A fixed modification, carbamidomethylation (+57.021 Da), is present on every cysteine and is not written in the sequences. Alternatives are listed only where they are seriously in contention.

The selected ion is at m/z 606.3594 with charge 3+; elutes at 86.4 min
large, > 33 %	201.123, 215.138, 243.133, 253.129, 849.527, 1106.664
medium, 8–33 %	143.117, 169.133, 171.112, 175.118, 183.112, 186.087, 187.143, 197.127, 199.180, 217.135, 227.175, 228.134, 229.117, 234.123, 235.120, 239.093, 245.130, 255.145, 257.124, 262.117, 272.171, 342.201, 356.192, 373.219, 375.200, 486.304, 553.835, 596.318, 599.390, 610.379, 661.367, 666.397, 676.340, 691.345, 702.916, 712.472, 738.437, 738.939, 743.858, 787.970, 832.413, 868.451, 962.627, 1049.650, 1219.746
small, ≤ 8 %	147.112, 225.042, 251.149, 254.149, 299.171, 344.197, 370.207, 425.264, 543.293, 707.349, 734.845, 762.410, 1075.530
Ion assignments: 175.118 = y1 +R; 272.171 = y2 +P; 373.219 = y3 +T; 486.304 = y4 +L; 599.390 = y5 +L; 712.472 = y6 +L; 849.527 = y7 +H; 425.264 = y7²⁺; 1049.650 = y9 +SL; 1106.664 = y10 +G; 553.835 = y10²⁺; 1219.746 = y11 +L; 610.379 = y11²⁺; 702.916 = y13²⁺ +GQ; 738.437 = y14²⁺ +A; 787.970 = y15²⁺ +V; 243.133 = b2 +LE; 342.201 = b3 +V; 255.145 = y2-NH3; 356.192 = y3-NH3; 215.138 = a2; 143.117 = VA-CO internal; 171.112 = VA internal; 183.112 = SL-H2O internal; 186.087 = GQ internal; 199.180 = LL-CO internal; 201.123 = SL internal; 227.175 = LL internal; 228.134 = VAG internal; 229.117 = EV internal; 251.149 = LH internal; 257.124 = AGQ internal; 299.171 = GQL internal; 370.207 = AGQL internal; 738.939 = y14²⁺ M+1
Rank 1: LEVAGQLGSLHLLLTPR (prob. 99%)
Molecular formula: C82H141N23O23
Calculated mass: 1816.0571 Da
Error: -0.4 ppm
Cleavages seen: 13 of 16
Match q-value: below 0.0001
From protein: Autophagy-related protein 2 homolog A (ATG2A, Q2TAZ0)
Protein positions: 276-292
Neutral mass: 1816.056 Da

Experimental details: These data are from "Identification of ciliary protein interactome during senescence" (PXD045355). Source species: Homo sapiens. Conditions of this sample: strain: RPTEC/TERT1; material: renal proximal tubular epithelial cells; genotype: APEX2 only; extract: streptavidin enrichment of biotinylated proteins. The proteins had been digested by trypsin. Mass spectrometer: Q Exactive.